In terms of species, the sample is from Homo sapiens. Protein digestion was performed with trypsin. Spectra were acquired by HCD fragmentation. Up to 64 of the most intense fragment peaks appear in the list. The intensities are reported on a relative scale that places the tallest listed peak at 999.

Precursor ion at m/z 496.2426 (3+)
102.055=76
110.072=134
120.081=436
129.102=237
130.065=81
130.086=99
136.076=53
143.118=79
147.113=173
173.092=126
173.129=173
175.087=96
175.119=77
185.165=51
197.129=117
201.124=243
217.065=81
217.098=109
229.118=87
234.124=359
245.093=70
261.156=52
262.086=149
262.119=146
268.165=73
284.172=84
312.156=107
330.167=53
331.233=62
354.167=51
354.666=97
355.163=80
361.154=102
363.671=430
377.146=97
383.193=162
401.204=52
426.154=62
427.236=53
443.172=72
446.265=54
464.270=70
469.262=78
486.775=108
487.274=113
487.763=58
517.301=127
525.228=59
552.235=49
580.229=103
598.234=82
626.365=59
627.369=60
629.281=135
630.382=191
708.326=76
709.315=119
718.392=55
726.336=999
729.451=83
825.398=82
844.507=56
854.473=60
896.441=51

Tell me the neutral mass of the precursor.
1485.706 Da, which is the difference m/z − 1.00728 multiplied by 3.

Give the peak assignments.
y(1) +K (147.113), y(2) +H (284.172), y(5) +C(cam)AN (629.281), y(6) +P (726.336), y(6)++ (363.671), y(7) +V (825.398), y(8) +A (896.441), b(2) +NF (262.119), b(3) +D (377.146), y(1)-H2O (129.102), y(1)-NH3 (130.086), y(6)-NH3 (709.315), b(2)-NH3 (245.093), a(2) (234.124), int. TA (173.092), int. VP (197.129), int. DL-CO (201.124), int. DL (229.118), int. AVP (268.165), int. DLT-H2O (312.156), int. DLT (330.167), int. DLTA (401.204), int. PC(cam)AN (443.172), int. PC(cam)ANH (580.229), immonium H (110.072), immonium F (120.081)

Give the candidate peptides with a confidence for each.
NFDLTAVPC(cam)ANHK (99%)

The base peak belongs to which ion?
m/z 726.336: y(6), the last 6 residues (PCANHK), charge 1+.

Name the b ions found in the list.
b2 and b3.

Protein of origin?
Acetyl-CoA carboxylase 2 (ACACB, O00763), residues 1507 to 1519.